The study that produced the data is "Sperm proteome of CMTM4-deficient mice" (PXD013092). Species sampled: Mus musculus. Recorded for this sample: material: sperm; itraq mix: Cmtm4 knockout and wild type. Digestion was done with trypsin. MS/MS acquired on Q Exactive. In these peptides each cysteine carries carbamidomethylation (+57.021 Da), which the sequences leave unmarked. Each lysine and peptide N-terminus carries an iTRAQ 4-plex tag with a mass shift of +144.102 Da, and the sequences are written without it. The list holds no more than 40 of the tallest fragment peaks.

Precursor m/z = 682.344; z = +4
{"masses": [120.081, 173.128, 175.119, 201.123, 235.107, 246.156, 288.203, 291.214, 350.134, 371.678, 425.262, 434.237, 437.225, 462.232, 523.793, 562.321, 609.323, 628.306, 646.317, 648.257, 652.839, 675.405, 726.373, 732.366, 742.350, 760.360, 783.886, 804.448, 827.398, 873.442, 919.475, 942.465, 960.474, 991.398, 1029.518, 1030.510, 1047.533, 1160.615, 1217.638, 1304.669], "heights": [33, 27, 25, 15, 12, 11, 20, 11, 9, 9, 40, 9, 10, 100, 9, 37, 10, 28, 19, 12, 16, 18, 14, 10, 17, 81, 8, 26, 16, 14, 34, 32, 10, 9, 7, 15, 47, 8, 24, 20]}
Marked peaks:
y1 +R 175.119
y2 +L 288.203
y3 +H 425.262
y4 +H 562.321
y5 +L 675.405
y6 +E 804.448
y7 +D 919.475
y8 +Q 1047.533
y9 +I 1160.615
y10 +G 1217.638
y10++ 609.323
y11 +S 1304.669
y11++ 652.839
y12++ +F 726.373
y13++ +D 783.886
y14++ +S 827.398
b1 +T 246.156
b3 +SE 462.232
b5 +PS 646.317
b6 +N 760.360
b7 +L 873.442
b8 +S 960.474
y8-H2O 1029.518
y8-NH3 1030.510
b5-H2O 628.306
b6-H2O 742.350
b8-H2O 942.465
a3 434.237
a6 732.366
internal LS-CO 173.128
internal LS 201.123
internal FS 235.107
internal SDF 350.134
imm. F 120.081
Leading candidate: TSEPSNLSISDFSGIQDELHHLR, probability 0.99
PTMs: only the fixed ones; Elemental formula: C114[13C]3H184N33[15N]O41; Share of listed intensity explained: 93%; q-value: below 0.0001; Precursor neutral mass: 2725.347 Da; Residues the ladder does not order: S2-E3, P4-S5